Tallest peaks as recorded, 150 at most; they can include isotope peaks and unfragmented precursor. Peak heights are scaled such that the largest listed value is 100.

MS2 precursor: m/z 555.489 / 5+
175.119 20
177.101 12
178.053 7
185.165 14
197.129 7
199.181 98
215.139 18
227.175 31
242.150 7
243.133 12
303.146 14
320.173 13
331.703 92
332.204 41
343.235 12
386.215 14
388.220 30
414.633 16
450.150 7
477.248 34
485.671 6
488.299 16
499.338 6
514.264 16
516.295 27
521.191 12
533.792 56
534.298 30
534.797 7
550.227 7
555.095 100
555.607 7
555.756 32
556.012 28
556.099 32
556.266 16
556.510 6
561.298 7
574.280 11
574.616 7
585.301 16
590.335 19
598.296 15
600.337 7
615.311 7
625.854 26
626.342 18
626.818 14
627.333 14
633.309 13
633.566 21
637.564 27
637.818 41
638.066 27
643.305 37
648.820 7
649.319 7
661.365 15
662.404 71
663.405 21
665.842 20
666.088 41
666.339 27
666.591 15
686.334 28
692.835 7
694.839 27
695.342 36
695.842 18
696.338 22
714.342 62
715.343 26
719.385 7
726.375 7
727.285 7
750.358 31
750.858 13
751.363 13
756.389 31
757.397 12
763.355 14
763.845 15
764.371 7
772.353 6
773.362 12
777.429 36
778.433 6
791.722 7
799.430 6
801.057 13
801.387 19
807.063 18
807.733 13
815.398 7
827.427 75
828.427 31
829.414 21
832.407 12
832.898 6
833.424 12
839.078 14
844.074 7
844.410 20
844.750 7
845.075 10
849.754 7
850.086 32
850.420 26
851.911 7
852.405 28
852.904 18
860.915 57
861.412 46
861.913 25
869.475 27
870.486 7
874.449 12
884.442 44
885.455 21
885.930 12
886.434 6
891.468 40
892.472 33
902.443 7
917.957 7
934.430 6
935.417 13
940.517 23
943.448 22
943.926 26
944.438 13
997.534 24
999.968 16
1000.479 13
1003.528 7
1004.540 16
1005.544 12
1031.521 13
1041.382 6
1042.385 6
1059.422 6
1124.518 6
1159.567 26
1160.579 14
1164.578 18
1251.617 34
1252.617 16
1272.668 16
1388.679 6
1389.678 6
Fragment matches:
199.181  a2
331.703  y5++
662.404  y5
860.915  y14++
861.412  y14++ isotope
332.204  y5++ isotope
891.468  y7
777.429  y6
695.342  y11++ isotope
1251.617  y10
892.472  y7 isotope
227.175  b2
750.358  y12-NH3++
852.405  y14-NH3++
686.334  y11-NH3++
694.839  y11++
869.475  b7
666.339  b17+++
516.295  internal YRPV
861.913  y14++ 2nd isotope
940.517  b8
696.338  y11++ 3rd isotope
663.405  y5 isotope
1164.578  y9
852.904  y14-NH3++ isotope
695.842  y11++ 2nd isotope
514.264  internal LEDR
1252.617  y10 isotope
750.858  y12-NH3++ isotope
751.363  y12-NH3++ 2nd isotope
343.235  y3
832.407  y13++
874.449  y7-NH3
574.280  y14+++
851.911  y14-H2O++
849.754  y21+++
242.150  internal ALG
574.616  y14+++ isotope
870.486  b7 isotope
1388.679  y11
778.433  y6 isotope
499.338  y4
1389.678  y11 isotope
Ranked matches:
- ILEDRLEALGFQHSC[Carbamidomethyl]INDYRPVK	98%
Elemental formula: C122H193N35O37S
Calculated monoisotopic mass: 2772.4017 Da
Bonds covered: 13 of 22
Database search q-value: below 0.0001
Protein: ADP-ribosyl cyclase/cyclic ADP-ribose hydrolase 2 (Bst1, Q64277)
Position in protein: 238-260
Species: Mus musculus
Order not fixed by the main ion series: E3-E7, F11-Q12, C15-I16, P21-K23

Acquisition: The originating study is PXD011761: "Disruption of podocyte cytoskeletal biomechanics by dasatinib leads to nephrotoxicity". Derived from Mus musculus. Sample conditions: strain: conditionally immortalized mouse podocyte line; material: differentiated podocytes (cultured cells); treatment: dasatinib; dose: 2 µM; time: 1 h treatment; extract: phosphotyrosine immunoprecipitation, in-gel trypsin digest. enzyme=trypsin. Measurements were performed with Q Exactive as the instrument.